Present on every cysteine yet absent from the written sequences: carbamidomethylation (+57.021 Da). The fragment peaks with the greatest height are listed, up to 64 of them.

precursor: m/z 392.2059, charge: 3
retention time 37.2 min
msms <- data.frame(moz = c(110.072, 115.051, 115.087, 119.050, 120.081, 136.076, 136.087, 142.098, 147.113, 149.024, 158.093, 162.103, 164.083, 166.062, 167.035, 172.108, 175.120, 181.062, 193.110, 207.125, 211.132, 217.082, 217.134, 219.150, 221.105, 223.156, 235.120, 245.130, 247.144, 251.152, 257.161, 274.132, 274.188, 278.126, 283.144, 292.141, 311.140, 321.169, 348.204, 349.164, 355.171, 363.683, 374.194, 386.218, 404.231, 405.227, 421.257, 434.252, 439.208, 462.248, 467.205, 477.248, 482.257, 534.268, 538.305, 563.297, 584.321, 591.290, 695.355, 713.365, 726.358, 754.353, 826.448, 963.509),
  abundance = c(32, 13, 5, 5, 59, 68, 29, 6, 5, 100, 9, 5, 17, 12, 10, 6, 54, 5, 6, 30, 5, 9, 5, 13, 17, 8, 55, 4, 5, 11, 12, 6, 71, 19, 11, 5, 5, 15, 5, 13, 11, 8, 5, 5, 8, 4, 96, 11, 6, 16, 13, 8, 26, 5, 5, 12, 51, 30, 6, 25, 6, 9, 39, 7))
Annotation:
175.120  y1
274.188  y2
421.257  y3
211.132  y3^2
584.321  y4
713.365  y5
826.448  y6
963.509  y7
482.257  y7^2
115.051  b2
349.164  b4
462.248  b5
591.290  b6
754.353  b7
158.093  y1-17
257.161  y2-17
404.231  y3-17
695.355  y5-18
321.169  a4
434.252  a5
563.297  a6
726.358  a7
207.125  PH-28 internal
219.150  FV-28 internal
223.156  HL-28 internal
235.120  PH internal
247.144  FV internal
251.152  HL internal
283.144  YF-28 internal
292.141  GPH internal
311.140  YF internal
348.204  PHL internal
405.227  GPHL internal
477.248  PHLE internal
110.072  imm H
120.081  imm F
136.076  imm Y
Peptide call: GGPHLEYFVR [very strong]
Modified residues: none; Error: +2.4 ppm; Bonds covered: 8 of 9; Protein: Tyrosine 3-monooxygenase (TH, P07101); Protein positions: 155-164; Protein's organism: Homo sapiens; Observed mass: 1173.596 Da

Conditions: Sample organism: Homo sapiens. Method used for fragmentation: HCD.